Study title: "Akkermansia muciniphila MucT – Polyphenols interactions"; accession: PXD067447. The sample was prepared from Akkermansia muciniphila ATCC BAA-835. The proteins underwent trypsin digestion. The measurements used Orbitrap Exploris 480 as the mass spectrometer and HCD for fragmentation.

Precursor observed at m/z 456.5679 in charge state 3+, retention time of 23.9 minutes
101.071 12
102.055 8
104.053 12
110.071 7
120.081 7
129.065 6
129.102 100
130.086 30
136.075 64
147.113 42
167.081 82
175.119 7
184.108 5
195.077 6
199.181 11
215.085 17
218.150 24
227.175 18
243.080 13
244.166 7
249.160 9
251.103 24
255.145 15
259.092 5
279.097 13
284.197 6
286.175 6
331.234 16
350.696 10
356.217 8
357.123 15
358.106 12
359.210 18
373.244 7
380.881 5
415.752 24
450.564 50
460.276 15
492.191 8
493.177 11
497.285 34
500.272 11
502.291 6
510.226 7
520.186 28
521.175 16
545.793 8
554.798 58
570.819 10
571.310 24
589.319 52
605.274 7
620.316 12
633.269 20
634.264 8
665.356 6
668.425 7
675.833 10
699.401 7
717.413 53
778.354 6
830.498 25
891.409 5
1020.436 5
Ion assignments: y1 +K 147.113, y2 +A 218.150, y3 +L 331.234, y4 +E 460.276, y5 +E 589.319, y6 +K 717.413, y6²⁺ 359.210, y7 +L 830.498, y7²⁺ 415.752, y8²⁺ +Y 497.285, y9²⁺ +D 554.798, y10²⁺ +M 620.316, y1-H2O 129.102, y1-NH3 130.086, y5-H2O 571.310, y6-H2O 699.401, y6-NH3²⁺ 350.696, y9-H2O²⁺ 545.793, b2-NH3 243.080, b3-H2O 357.123, b3-NH3 358.106, b4-H2O 520.186, b4-NH3 521.175, b5-H2O 633.269, b8-NH3 1020.436, b8-H2O²⁺ 510.226, a1 101.071, parent-H2O³⁺ 450.564, internal DY-CO 251.103, internal EE 259.092, internal DY 279.097, internal LKEE 500.272, Imm-E 102.055, Imm-M 104.053, Imm-Y 136.075
Plausible peptides:
* QMDYLKEELAK, probability 99%
Chemical formula: C60H98N14O20S
Monoisotopic mass: 1366.6803 Da
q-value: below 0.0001
Organism: Akkermansia muciniphila
Order not shown by the fragments: none